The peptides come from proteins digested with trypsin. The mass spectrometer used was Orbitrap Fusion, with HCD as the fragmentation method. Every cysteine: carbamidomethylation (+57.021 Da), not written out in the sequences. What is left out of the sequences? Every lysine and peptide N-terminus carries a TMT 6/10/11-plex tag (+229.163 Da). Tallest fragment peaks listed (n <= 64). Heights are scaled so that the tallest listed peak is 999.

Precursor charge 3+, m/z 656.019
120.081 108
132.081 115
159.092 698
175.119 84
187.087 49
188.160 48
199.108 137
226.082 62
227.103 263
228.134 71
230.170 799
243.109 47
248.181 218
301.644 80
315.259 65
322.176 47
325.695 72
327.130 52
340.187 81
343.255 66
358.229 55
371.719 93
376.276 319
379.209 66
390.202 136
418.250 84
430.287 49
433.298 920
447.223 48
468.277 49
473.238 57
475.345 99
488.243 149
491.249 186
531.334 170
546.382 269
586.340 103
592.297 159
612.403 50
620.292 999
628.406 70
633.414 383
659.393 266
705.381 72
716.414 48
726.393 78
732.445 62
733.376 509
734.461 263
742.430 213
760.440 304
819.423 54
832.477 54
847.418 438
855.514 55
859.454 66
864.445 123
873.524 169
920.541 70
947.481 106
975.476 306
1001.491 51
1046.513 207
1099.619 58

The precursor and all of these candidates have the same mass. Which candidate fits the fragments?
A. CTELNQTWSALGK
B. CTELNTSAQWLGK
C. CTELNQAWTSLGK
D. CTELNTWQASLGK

C - CTELNQAWTSLGK. A count of matched b and y ions gives 9 for A, 8 for B, 13 for C and 9 for D.

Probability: 99%
Annotated peaks:
m/z 159.09: imm W
m/z 228.13: LN internal
m/z 230.17: intact tag
m/z 243.11: NQ internal
m/z 376.28: y1
m/z 390.20: b1
m/z 433.30: y2
m/z 473.24: b2-H2O
m/z 491.25: b2
m/z 546.38: y3
m/z 592.30: a3
m/z 620.29: b3
m/z 633.41: y4
m/z 705.38: a4
m/z 733.38: b4
m/z 734.46: y5
m/z 819.42: a5
m/z 847.42: b5
m/z 920.54: y6
m/z 947.48: a6
m/z 975.48: b6
m/z 1046.51: b7